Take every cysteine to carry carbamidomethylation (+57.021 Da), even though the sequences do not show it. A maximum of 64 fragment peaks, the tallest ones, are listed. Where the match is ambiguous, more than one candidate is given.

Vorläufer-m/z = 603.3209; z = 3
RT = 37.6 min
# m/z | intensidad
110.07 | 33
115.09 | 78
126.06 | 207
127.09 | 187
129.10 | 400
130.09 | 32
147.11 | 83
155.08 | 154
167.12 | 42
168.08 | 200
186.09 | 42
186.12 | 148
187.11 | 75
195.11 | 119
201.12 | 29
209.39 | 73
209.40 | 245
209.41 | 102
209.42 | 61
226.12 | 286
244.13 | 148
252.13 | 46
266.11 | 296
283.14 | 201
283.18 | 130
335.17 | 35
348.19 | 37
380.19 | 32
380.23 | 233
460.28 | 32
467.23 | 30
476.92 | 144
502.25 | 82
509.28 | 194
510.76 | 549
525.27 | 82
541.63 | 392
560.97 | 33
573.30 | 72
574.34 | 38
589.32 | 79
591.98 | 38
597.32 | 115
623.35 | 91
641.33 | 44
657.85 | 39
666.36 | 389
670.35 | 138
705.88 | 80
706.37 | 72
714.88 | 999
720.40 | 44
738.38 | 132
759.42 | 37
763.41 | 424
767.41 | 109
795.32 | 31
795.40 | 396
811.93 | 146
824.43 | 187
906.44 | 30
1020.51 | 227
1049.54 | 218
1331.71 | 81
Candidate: QGPPPPGKPQGPPPQGGSK (high)
Mods: none
Chemical formula: C80H126N24O24
Precursor error: +1.8 ppm
Precursor neutral mass: 1806.941 Da
Residues the ladder does not order: Q1-G2, P6-G7, P9-Q10, P14-Q15, G16-S18
Peak assignments:
y15(2+): 714.88
y16(2+): 763.41
y1-18: 129.10
y17(3+): 541.63
y14(2+): 666.36
b3-17: 266.11
int(PQ): 226.12
int(PPGK): 380.23
y11: 1049.54
b3: 283.14
b2-18: 168.08
y16(3+): 509.28
int(GP-28): 127.09
y9: 824.43
int(GP): 155.08
int(GK): 186.12
y17(2+): 811.93
y7: 670.35
int(PGK): 283.18
int(PP): 195.11
parent-18(3+): 597.32
y8: 767.41
y1: 147.11
y11(2+): 525.27
y14: 1331.71
y15-18(2+): 705.88
y12(2+): 589.32
y15-17(2+): 706.37
y6: 573.30
int(GPP): 252.13
int(PP-28): 167.12
b2: 186.09
b14-18(2+): 657.85
int(PPPPGK): 574.34
y4: 348.19
b8: 759.42
b4: 380.19
y1-17: 130.09

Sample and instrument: The sample was taken from Homo sapiens. Experimental condition: material: stimulated saliva; extract: LysC and trypsin digest; method: nano-LC C18 reversed phase, Q Exactive HF, top12 DDA HCD. Fragmentation by HCD.